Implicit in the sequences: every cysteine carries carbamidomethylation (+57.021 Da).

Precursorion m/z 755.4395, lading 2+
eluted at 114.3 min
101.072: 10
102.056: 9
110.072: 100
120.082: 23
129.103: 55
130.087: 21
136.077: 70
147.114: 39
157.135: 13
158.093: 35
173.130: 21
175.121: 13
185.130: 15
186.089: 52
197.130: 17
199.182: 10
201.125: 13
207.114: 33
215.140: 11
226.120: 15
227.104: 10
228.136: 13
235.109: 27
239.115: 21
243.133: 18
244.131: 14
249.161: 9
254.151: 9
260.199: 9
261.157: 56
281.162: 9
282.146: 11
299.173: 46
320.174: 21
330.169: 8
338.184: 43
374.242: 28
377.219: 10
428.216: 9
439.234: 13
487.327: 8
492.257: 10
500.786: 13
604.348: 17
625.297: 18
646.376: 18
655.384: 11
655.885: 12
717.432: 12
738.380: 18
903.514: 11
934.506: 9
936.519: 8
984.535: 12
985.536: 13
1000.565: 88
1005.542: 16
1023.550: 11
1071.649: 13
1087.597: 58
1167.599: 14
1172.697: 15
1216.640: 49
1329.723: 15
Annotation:
* 110.072 = imm(H)
* 129.103 = y1-H2O
* 130.087 = y1-NH3
* 147.114 = y1
* 173.130 = a2
* 201.125 = b2
* 244.131 = y2-NH3
* 261.157 = y2
* 320.174 = b3-H2O
* 338.184 = b3
* 374.242 = y3
* 439.234 = b4
* 487.327 = y4
* 492.257 = b5-H2O
* 625.297 = b6
* 646.376 = y12-H2O^2
* 655.384 = y12^2
* 655.885 = y12^2 M+1
* 738.380 = b7
* 934.506 = b9-H2O
* 1005.542 = b10-H2O
* 1023.550 = b10
* 1071.649 = y10
* 1172.697 = y11
Proposed peptide: SLHTADILTAIINK
Conf.: high
Mass error: +5.4 ppm | Bond coverage: 9 of 13 | Precursor neutral mass: 1508.864 Da

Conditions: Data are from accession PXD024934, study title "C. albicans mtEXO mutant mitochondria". Sample: Candida albicans. Experimental condition: material: isolated mitochondria; extract: FASP trypsin digest. Proteolytic enzyme: trypsin. Fragment spectra were generated by HCD and measured on LTQ Orbitrap Elite.